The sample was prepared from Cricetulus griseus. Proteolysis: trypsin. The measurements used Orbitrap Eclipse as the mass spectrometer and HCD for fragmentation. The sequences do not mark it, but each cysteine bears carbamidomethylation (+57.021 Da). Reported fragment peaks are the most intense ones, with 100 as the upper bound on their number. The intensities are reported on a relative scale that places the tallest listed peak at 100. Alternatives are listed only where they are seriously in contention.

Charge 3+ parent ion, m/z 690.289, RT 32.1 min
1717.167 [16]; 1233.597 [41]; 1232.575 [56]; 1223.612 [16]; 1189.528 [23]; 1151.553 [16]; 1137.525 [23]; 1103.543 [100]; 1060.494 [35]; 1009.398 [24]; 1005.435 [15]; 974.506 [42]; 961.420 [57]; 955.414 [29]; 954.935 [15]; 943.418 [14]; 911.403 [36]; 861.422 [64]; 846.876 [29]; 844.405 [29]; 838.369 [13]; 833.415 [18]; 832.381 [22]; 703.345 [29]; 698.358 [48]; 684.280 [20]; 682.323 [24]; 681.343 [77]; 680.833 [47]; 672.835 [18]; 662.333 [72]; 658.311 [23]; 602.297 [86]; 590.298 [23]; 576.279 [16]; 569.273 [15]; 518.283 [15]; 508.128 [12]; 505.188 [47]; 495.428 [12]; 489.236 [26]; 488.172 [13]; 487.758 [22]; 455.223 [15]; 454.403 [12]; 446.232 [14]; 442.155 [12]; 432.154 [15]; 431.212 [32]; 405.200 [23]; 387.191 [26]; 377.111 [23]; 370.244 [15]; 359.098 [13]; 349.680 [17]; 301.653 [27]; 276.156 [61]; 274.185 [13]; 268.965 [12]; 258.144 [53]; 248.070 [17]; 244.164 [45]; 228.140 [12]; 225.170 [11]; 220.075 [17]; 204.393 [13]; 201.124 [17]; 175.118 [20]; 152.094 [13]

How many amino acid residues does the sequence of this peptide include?
Number of residues: 17.

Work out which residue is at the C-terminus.
Lysine (K)

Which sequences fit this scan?
CSECTNKEVEETPCTPK (0.99)

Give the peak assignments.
{"220.075": "a2", "244.164": "y2", "248.070": "b2", "301.653": "y5++", "359.098": "b3-H2O", "377.111": "b3", "432.154": "b7-NH3++", "505.188": "b8++", "602.297": "y5", "684.280": "p-H2O+++", "703.345": "y6", "832.381": "y7", "838.369": "y14-NH3++", "846.876": "y14++", "911.403": "y15++", "943.418": "y8-H2O", "954.935": "y16++", "961.420": "y8", "1060.494": "y9", "1189.528": "y10"}

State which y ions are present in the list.
y2, y5, y6, y7, y8, y9, y10, y14, y15 and y16.

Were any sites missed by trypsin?
1, C-terminal to K7.

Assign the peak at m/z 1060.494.
The signal at m/z 1060.494 is annotated y9: the last 9 residues (VEETPCTPK), charge 1+.